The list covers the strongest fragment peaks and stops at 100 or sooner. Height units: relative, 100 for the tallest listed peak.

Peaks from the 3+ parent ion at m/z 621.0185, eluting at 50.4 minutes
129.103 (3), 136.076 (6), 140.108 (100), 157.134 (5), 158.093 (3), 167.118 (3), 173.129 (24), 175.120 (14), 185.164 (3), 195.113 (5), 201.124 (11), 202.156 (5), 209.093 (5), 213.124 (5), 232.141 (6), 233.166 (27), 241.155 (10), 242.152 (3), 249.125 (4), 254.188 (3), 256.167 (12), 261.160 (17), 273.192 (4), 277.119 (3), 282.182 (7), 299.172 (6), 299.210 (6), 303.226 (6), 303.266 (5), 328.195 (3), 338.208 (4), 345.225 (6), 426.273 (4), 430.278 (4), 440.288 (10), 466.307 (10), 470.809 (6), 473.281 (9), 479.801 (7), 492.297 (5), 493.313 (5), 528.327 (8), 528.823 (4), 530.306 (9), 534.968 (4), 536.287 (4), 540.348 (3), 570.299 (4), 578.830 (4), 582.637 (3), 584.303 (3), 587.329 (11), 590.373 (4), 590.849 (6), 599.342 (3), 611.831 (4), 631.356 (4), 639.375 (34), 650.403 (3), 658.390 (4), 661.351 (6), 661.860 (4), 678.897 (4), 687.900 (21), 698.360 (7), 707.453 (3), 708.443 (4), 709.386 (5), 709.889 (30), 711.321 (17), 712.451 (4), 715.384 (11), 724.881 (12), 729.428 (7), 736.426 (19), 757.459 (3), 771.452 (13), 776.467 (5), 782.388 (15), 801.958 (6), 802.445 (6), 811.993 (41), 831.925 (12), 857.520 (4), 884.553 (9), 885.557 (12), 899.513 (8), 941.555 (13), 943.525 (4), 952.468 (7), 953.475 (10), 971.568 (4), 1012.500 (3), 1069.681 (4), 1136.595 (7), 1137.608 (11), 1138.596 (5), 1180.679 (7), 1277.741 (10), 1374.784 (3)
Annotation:
mz,ion
158.09,y1-NH3+
175.12,y1+
232.14,y2+
233.17,a2+
242.15,internal-GAI
261.16,b2+
299.17,internal-GAIG
328.20,y3-NH3+
345.23,y3+
466.31,internal-PK[Propionyl]K[Propionyl]
473.28,y5+
570.30,y6-NH3+
584.30,b5+
587.33,y6+
590.85,y10++
639.38,y11++
687.90,y12++
698.36,y7-NH3+
715.38,y7+
736.43,y13++
757.46,internal-PPPPK[Propionyl]K[Propionyl]
899.51,y8+
1180.68,y10+
1277.74,y11+
1374.78,y12+
Proposed peptides:
1. IFEPPPPK[Propionyl]K[Propionyl]QNGAIGR | 85%
Mods: propionylation on K8 and propionylation on K9; Formula: C86H137N23O23; Error: +4.2 ppm; Bonds covered: 12 of 15; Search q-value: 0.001; Protein match: ATP-dependent RNA helicase DHX15 (DHX15, O43143); Species: Homo sapiens; Precursor neutral mass: 1860.034 Da; Order not shown by the fragments: I1-F2, P7-K8, G12-A13

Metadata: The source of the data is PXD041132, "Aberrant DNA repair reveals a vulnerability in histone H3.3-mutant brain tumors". The specimen is from Homo sapiens. Conditions of this sample: strain: U2OS; material: cells (histone gel bands from total extract). The protease used was trypsin. Spectra from Q Exactive HF, fragmentation method HCD.